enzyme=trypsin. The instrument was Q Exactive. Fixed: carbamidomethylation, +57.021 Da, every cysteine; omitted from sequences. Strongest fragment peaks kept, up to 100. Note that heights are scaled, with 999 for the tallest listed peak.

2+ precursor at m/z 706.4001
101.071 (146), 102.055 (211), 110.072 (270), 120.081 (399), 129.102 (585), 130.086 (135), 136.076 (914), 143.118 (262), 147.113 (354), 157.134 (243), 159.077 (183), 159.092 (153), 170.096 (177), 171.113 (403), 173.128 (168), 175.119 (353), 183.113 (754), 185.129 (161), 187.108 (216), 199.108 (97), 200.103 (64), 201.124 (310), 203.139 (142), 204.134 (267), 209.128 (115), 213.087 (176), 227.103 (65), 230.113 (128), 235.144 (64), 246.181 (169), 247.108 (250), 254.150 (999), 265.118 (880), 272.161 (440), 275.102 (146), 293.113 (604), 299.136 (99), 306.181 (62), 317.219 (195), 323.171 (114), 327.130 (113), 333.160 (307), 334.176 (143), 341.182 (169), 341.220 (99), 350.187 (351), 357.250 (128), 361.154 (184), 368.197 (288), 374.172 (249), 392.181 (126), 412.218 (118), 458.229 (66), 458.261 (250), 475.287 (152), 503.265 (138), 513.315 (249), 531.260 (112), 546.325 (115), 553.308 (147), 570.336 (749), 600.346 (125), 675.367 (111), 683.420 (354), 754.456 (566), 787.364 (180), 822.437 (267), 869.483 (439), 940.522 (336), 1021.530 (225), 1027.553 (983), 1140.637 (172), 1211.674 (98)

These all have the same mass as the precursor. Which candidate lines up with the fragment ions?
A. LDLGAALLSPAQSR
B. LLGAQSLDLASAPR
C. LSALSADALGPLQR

C fits best. Matched b and y ions by option: 1 for A, 4 for B and 12 for C.

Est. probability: 0.99
Explained peaks:
175.12	y1
513.32	y4
570.34	y5
683.42	y6
754.46	y7
869.48	y8
940.52	y9
1027.55	y10
1140.64	y11
1211.67	y12
201.12	b2
272.16	b3
553.31	y5-17
183.11	b2-18
254.15	b3-18
173.13	a2
101.07	Imm-Q